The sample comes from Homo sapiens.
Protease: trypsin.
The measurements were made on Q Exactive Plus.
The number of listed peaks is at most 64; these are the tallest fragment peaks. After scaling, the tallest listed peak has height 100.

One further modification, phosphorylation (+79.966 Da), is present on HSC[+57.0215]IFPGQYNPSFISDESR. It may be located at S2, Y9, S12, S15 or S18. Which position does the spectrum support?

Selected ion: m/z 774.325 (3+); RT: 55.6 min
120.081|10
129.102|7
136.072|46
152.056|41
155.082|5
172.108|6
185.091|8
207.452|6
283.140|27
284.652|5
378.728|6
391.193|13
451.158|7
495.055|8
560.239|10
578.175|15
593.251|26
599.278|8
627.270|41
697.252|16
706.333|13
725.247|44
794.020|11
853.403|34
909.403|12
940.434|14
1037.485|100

With the modification on S2 there is a fit to b4 at 578.175 and b5 at 725.247; with it on Y9 there is not. Ion(s) b4 at 578.175, b5 at 725.247 and y9 at 1037.485: match for S2, no match for S12. Localization to S2 is in line with b5 at 725.247, y7 at 853.403 and y9 at 1037.485; localization to S15 is not. With the modification at S2, the peptide reads HS[+79.9663]C[+57.0215]IFPGQYNPSFISDESR.

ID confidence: 0.99
Ion assignments: 391.19 = y3 | 593.25 = y5 | 706.33 = y6 | 853.40 = y7 | 940.43 = y8 | 1037.49 = y9 | 578.18 = b4 | 725.25 = b5 | 627.27 = b5-H3PO4 | 909.40 = b8-H3PO4 | 697.25 = a5 | 155.08 = int PG | 185.09 = int PS | 283.14 = int PGQ | 120.08 = Imm-F